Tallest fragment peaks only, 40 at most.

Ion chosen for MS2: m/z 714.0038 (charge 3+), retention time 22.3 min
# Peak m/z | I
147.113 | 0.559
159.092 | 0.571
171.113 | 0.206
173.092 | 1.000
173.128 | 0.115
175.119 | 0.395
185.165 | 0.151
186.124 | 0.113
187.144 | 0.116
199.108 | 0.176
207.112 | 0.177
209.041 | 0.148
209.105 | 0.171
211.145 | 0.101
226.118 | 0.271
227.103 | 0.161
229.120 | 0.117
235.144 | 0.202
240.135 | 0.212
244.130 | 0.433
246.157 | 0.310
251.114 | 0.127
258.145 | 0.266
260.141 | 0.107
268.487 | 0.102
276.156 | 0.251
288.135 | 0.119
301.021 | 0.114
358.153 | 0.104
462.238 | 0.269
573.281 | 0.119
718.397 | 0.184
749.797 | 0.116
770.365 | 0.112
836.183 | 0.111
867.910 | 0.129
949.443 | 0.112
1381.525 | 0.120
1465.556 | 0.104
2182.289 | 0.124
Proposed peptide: TAAYGHFGRNEPEFTWEK
Probability correct: 90%
Modified residues: none
Formula: C98H134N26O29
Calculated mass: 2138.9810 Da
Matched intensity: 52%
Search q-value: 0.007
Protein: S-adenosylmethionine synthase (metK, A0A0K2G880)
Residues: 352-369
Taxon: Nitrospira moscoviensis
Order not fixed by the main ion series: T1-A2, Y4-H6, F7-T15
Identified fragments: 173.092 b(2), 159.092 imm(W), 147.113 y(1), 244.130 b(3), 226.118 b(3)-H2O, 462.238 y(3), 258.145 y(2)-H2O, 276.156 y(2), 199.108 internal-EP-CO, 227.103 internal-EP, 288.135 internal-TW, 770.365 y(12)++, 260.141 internal-TW-CO, 358.153 internal-YGH

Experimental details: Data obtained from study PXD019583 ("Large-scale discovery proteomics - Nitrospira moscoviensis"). Sample species: Nitrospira moscoviensis. For digestion, trypsin was used. The instrument used was Q Exactive.